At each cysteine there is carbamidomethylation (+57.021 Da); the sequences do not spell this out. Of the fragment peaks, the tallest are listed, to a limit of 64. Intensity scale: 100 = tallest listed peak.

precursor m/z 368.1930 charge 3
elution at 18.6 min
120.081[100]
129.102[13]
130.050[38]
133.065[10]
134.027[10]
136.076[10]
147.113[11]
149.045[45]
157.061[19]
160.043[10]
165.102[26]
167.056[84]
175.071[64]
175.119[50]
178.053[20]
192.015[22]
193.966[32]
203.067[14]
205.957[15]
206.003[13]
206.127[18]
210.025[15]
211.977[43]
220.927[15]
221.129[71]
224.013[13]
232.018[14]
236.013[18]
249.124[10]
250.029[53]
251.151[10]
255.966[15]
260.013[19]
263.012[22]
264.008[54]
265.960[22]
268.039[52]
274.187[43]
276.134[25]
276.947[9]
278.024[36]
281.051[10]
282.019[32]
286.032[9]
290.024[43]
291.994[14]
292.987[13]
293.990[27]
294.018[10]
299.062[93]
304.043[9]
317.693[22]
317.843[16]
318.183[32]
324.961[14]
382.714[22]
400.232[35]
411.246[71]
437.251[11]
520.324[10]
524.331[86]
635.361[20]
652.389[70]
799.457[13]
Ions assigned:
mz,ion
120.081,immonium F
175.071,a(2)
175.119,y(1)
203.067,b(2)
206.127,y(3)(2+)
274.187,y(2)
318.183,y(5)-NH3(2+)
400.232,y(6)(2+)
411.246,y(3)
524.331,y(4)
635.361,y(5)-NH3
652.389,y(5)
799.457,y(6)
What it could be:
* DSTFQLHVR, confident, 99%
Modified residues: none | Monoisotopic mass: 1101.5567 Da | Mass error: +0.4 ppm | Share of listed intensity explained: 33% | Bond coverage: 7 of 8 | Protein match: Zona pellucida sperm-binding protein 1 (ZP1, P60852) | Protein's organism: Homo sapiens | Order taken from the database: D1-S2

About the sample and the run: The sample derives from Homo sapiens. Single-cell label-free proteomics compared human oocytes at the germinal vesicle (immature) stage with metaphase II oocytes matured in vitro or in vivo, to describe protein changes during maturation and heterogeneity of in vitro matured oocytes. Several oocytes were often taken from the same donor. Recorded for this sample: material: oocyte (single cell); time: metaphase II; treatment: in vitro maturation. Proteins were subjected to digestion with trypsin. Peptides were fragmented with HCD and the spectra were recorded on Q Exactive HF.